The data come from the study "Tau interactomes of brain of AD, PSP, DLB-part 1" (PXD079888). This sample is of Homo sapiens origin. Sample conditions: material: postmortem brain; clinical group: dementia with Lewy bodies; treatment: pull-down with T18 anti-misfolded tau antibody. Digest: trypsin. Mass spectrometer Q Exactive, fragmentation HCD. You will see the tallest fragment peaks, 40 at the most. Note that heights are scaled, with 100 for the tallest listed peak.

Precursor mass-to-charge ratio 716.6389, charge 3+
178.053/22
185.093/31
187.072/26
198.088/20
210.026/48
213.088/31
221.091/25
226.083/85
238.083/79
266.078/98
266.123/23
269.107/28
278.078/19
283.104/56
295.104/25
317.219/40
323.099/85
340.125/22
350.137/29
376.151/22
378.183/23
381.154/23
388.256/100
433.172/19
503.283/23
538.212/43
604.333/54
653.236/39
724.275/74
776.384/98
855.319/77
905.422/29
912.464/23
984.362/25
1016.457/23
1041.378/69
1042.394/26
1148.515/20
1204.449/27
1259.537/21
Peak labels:
internal EG 187.072
a2+ 198.088
internal GY 221.091
b2+ 226.083
b3-NH3+ 266.078
internal MH 269.107
b3+ 283.104
y3+ 317.219
b4-NH3+ 323.099
b4+ 340.125
internal HQD 381.154
y4+ 388.256
y5+ 503.283
y6+ 604.333
y8+ 776.384
b8-NH3+ 855.319
y9+ 905.422
y10-NH3+ 1016.457
y11+ 1148.515
y12-NH3+ 1259.537
ID: D[Dehydrated]QGGYTMHQDQEGDTDAGLK (confidence 0.90)
Theoretical neutral mass: 2146.8862 Da | Intensity explained: 58% | Backbone bonds with an ion: 10 of 19 | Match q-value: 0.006 | Protein: Microtubule-associated protein tau (MAPT, P10636) | Protein positions: 25-44 | Neutral mass: 2146.895 Da | Residues the ladder does not order: D1-Q2, Y5-Q9, D10-Q11, G13-D14, G18-K20